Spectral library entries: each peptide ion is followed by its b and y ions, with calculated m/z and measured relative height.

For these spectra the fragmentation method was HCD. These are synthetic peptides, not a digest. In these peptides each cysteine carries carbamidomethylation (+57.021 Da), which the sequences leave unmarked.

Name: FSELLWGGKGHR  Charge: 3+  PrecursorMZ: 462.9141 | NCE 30
175.119 , 283 = y1
235.108 , 239 = b2
364.150 , 71 = b3
369.199 , 133 = y3
399.212 , 467 = y7^2
455.754 , 391 = y8^2
512.296 , 480 = y9^2
554.316 , 131 = y5
576.817 , 442 = y10^2
611.337 , 928 = y6
620.333 , 999 = y11^2
797.417 , 730 = y7
910.501 , 171 = y8

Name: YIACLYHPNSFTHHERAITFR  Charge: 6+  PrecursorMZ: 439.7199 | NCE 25
175.119 , 44 = y1
277.155 , 305 = b2
322.187 , 15 = y2
343.858 , 58 = y8^3
348.192 , 179 = b3
389.544 , 85 = y9^3
423.227 , 96 = y10^3
423.235 , 96 = y3
446.754 , 39 = y7^2
472.249 , 71 = y11^3
501.260 , 71 = y12^3
508.222 , 101 = b4
515.283 , 171 = y8^2
539.274 , 62 = y13^3
571.625 , 999 = y14^3
583.812 , 103 = y9^2
617.312 , 62 = y15^3
634.336 , 106 = y10^2
671.666 , 22 = y16^3
707.871 , 34 = y11^2
709.361 , 24 = y17^3
751.387 , 99 = y12^2
808.408 , 91 = y13^2
856.934 , 19 = y14^2

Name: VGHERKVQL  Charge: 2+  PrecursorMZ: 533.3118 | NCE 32
132.102 , 69 = y1
260.160 , 203 = y2
294.156 , 182 = b3
354.201 , 173 = b6^2
403.735 , 408 = b7^2
423.199 , 94 = b4
455.267 , 999 = y7^2
467.764 , 671 = b8^2
483.778 , 873 = y8^2
643.425 , 191 = y5
707.395 , 440 = b6
772.468 , 539 = y6
806.463 , 515 = b7
909.526 , 118 = y7
966.548 , 166 = y8

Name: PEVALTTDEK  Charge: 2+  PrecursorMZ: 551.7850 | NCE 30
147.113 , 454 = y1
227.103 , 999 = b2
276.155 , 196 = y2
326.171 , 271 = b3
391.182 , 77 = y3
492.230 , 124 = y4
510.292 , 100 = b5
593.278 , 199 = y5
706.362 , 312 = y6
777.399 , 598 = y7
827.415 , 91 = b8
876.467 , 794 = y8
1005.510 , 322 = y9

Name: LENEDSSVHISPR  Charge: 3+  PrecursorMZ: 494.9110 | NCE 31
175.119 , 171 = y1
243.134 , 609 = b2
272.172 , 163 = y2
305.177 , 259 = y5^2
354.711 , 45 = y6^2
357.177 , 65 = b3
359.204 , 679 = y3
398.227 , 101 = y7^2
441.743 , 318 = y8^2
472.288 , 302 = y4
486.219 , 82 = b4
499.257 , 331 = y9^2
563.778 , 243 = y10^2
609.347 , 484 = y5
620.799 , 999 = y11^2
685.321 , 370 = y12^2
708.415 , 78 = y6
795.447 , 127 = y7
882.479 , 192 = y8
997.506 , 177 = y9
1126.549 , 47 = y10

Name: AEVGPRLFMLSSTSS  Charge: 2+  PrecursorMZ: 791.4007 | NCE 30
106.050 , 76 = y1
193.082 , 793 = y2
201.087 , 631 = b2
294.130 , 298 = y3
300.155 , 142 = b3
357.177 , 113 = b4
381.162 , 119 = y4
435.745 , 86 = b8^2
468.194 , 174 = y5
501.265 , 435 = b9^2
557.807 , 493 = b10^2
581.278 , 75 = y6
601.324 , 317 = b11^2
610.331 , 78 = b6
613.316 , 22 = y11^2
641.827 , 14 = y12^2
644.840 , 25 = b12^2
723.415 , 122 = b7
755.882 , 13 = y14^2
870.483 , 384 = b8
1001.524 , 946 = b9
1114.608 , 999 = b10
1201.640 , 688 = b11
1225.625 , 71 = y11
1282.646 , 140 = y12
1288.672 , 397 = b12
1381.714 , 42 = y13
1389.719 , 190 = b13

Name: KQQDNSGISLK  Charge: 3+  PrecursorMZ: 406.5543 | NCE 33
147.113 , 999 = y1
174.118 , 12 = y3^2
250.627 , 15 = b4^2
257.161 , 128 = b2
260.197 , 280 = y2
302.687 , 17 = y6^2
347.229 , 962 = y3
351.164 , 49 = b6^2
385.219 , 132 = b3
460.313 , 250 = y4
500.246 , 226 = b4
517.334 , 430 = y5
604.366 , 196 = y6
614.289 , 114 = b5
758.343 , 26 = b7